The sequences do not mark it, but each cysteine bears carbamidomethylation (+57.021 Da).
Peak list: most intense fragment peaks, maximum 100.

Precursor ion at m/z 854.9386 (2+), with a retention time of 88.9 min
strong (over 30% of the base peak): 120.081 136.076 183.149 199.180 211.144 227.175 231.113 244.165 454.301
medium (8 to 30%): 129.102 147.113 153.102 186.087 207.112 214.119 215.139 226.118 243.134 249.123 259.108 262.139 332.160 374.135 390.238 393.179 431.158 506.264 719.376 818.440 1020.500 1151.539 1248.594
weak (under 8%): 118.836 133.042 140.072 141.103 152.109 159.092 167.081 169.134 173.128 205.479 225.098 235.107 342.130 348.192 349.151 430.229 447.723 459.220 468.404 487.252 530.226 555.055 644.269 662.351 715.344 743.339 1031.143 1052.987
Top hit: LIYAPMSDVGGVLMDK, probability 0.99
Backbone bonds with an ion: 12 of 15 | Measured neutral mass: 1707.863 Da
Assigned peaks: y1-H2O (129.102); imm(Y) (136.076); y1 (147.113); a2 (199.180); int YA-CO (207.112); int VGG (214.119); b2 (227.175); int YA (235.107); y2 (262.139); int YAP (332.160); int IYA (348.192); b3 (390.238); y3 (393.179); int PMSD (431.158); y4 (506.264); int PMSDV (530.226); y6 (662.351); y7 (719.376); y8 (818.440); y10 (1020.500); y11 (1151.539); y12 (1248.594)

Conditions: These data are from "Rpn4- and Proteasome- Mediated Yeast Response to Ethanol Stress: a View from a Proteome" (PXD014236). The sample originates from Saccharomyces cerevisiae. Experimental condition: medium: YPD. Digestion enzyme: trypsin. For these measurements the instrument was Q Exactive HF.